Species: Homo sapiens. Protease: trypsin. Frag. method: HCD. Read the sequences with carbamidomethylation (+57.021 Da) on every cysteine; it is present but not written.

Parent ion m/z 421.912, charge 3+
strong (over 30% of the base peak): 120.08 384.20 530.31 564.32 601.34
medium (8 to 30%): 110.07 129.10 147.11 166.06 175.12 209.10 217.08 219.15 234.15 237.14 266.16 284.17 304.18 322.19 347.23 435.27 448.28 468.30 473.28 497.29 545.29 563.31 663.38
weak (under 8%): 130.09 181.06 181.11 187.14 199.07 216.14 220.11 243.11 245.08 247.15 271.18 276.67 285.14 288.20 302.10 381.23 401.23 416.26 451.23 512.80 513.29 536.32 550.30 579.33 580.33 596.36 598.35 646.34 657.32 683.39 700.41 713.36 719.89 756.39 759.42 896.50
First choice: HAILEVAGGQLR - confident, 99%
Modifications: none | Explained intensity: 47% | Organism: Homo sapiens | Precursor neutral mass: 1262.714 Da
Assignments: y5+ 530.31, b5+ 564.32, y6+ 601.34, imm(H) 110.07, b6+ 663.38, b2+ 209.10, b3+ 322.19, b4+ 435.27, y4+ 473.28, b3-H2O+ 304.18, y1+ 175.12, y7+ 700.41, y7-NH3+ 683.39, a5+ 536.32, GGQ internal 243.11, y2+ 288.20, a2+ 181.11, y2-NH3+ 271.18, y3+ 416.26